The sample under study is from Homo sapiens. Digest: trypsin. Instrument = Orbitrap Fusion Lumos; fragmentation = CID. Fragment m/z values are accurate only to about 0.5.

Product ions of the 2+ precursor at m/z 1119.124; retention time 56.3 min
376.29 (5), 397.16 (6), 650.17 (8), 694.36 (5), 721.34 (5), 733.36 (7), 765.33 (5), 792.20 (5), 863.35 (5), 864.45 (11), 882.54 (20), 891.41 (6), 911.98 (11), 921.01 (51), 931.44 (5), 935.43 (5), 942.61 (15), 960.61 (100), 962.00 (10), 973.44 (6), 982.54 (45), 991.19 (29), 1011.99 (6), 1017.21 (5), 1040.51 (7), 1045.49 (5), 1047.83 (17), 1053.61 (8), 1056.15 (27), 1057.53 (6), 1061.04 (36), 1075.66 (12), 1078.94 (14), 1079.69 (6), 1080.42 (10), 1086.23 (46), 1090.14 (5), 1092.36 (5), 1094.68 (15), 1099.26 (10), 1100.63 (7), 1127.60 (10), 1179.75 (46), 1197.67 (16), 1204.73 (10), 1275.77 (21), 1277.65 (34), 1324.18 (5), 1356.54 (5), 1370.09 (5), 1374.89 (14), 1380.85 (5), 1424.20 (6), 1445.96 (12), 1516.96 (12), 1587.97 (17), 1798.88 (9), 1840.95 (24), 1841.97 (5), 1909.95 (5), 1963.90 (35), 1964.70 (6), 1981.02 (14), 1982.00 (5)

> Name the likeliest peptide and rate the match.
(tmt)-S(ph)PGVAAAVAEDGGLK(tmt)K(tmt)
P(correct): 99%

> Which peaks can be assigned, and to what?
  376.29 y1
  397.16 b1
  650.17 b4
  694.36 b6-H3PO4
  721.34 b5
  765.33 b7-H3PO4
  863.35 b7
  864.45 b8-H3PO4
  882.54 b15-H3PO4++
  911.98 y15-H2O++
  921.01 y15++
  935.43 b9-H3PO4
  942.61 y5-H2O
  960.61 y5
  1075.66 y6
  1179.75 b11-H3PO4
  1204.73 y7
  1275.77 y8
  1277.65 b11
  1374.89 y9
  1445.96 y10
  1516.96 y11
  1587.97 y12
  1840.95 y15
  1841.97 y15 isotope

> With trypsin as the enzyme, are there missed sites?
The count is 1, after K15.